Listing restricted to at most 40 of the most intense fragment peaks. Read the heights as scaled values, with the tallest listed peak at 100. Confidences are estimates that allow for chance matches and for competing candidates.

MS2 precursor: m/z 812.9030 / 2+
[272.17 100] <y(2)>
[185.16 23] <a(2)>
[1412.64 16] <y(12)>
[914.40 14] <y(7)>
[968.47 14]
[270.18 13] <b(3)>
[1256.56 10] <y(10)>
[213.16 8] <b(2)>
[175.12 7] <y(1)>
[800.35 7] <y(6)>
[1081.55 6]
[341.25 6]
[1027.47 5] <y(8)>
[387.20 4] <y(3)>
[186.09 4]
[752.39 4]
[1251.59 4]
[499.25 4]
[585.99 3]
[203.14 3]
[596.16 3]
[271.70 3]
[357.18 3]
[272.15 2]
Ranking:
1. VIGVDNLNSYYDPR (near certain)
Cleavages seen: 9 of 13
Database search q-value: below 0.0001
Protein: Nucleotide sugar epimerase (nse, O67354)
Taxon: Aquifex aeolicus
Order taken from the database: V1-I2, D5-N6, S9-Y11

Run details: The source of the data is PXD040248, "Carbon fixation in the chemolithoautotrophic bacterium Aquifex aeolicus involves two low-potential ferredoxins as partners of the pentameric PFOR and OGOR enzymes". Organism of origin: Aquifex aeolicus. Cells lysed, total soluble and membrane proteins solubilised in 5% SDS, trypsin digested on S-Trap micro columns; nano-LC C18 (EASY-spray) on Q Exactive Plus, top-10 data-dependent acquisition, Proteome Discoverer/Sequest search. Sample details: strain: VF5; material: cells; medium: SME mineral medium with H2/CO2 and thiosulfate; time: late exponential phase; extract: soluble fraction. The sample was digested using trypsin. The peptide ions were fragmented by HCD.